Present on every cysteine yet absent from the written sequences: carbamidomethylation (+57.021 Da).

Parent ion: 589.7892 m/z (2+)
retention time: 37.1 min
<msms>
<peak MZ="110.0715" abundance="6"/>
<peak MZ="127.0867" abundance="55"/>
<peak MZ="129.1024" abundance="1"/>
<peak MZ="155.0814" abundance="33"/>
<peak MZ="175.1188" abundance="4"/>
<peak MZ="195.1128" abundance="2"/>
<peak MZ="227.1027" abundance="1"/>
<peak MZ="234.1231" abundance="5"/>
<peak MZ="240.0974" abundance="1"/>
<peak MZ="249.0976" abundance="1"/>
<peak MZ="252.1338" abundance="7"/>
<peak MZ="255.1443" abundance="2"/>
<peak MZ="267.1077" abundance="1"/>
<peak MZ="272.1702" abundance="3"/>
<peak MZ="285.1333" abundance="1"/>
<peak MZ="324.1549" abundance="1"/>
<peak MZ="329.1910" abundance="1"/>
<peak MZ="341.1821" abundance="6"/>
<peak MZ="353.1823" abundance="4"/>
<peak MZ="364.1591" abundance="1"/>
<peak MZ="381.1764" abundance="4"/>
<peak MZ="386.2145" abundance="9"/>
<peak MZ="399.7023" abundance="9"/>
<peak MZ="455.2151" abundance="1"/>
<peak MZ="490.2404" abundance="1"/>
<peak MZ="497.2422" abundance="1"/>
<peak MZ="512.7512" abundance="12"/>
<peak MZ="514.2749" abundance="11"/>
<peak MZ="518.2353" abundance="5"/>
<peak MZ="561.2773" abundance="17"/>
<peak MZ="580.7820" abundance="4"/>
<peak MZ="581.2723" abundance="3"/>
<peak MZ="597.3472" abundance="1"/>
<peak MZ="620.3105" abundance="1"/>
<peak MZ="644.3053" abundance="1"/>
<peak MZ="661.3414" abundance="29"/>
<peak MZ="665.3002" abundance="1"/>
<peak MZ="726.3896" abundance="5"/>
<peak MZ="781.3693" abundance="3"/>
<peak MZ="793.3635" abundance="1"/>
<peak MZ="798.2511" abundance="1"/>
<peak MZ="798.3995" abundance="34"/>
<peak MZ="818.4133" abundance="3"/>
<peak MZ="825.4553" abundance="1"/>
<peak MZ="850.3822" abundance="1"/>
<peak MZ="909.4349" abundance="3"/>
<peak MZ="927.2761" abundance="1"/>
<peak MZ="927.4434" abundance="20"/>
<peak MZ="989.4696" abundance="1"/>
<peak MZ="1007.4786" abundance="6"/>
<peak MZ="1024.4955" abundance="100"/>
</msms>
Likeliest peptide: GPPEHFQGGPR
Probability correct: 99%
Not ruled out: none found
Calculated mass: 1177.5629 Da
Error: +0.8 ppm
Matched intensity: 93%
Bonds covered: 10 of 10
Protein match: Nesprin-4 (SYNE4, Q8N205)
Residues: 56-66
Species: Homo sapiens
Precursor neutral mass: 1177.564 Da
Identified fragments:
mz,ion
175.1188,y(1)
272.1702,y(2)
329.1910,y(3)
386.2145,y(4)
514.2749,y(5)
661.3414,y(6)
798.3995,y(7)
399.7023,y(7)++
927.4434,y(8)
1024.4955,y(9)
512.7512,y(9)++
561.2773,y(10)++
155.0814,b(2)
252.1338,b(3)
381.1764,b(4)
518.2353,b(5)
665.3002,b(6)
793.3635,b(7)
850.3822,b(8)
255.1443,y(2)-NH3
497.2422,y(5)-NH3
781.3693,y(7)-NH3
909.4349,y(8)-H2O
455.2151,y(8)-H2O++
234.1231,b(3)-H2O
127.0867,a(2)
353.1823,a(4)
490.2404,a(5)
580.7820,prec-H2O++
581.2723,prec-NH3++
195.1128,int PP
227.1027,int PE
249.0976,int EH-H2O
267.1077,int EH
285.1333,int HF
324.1549,int PPE
364.1591,int PEH
110.0715,immonium H

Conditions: Species sampled: Homo sapiens. The fragmentation method was HCD.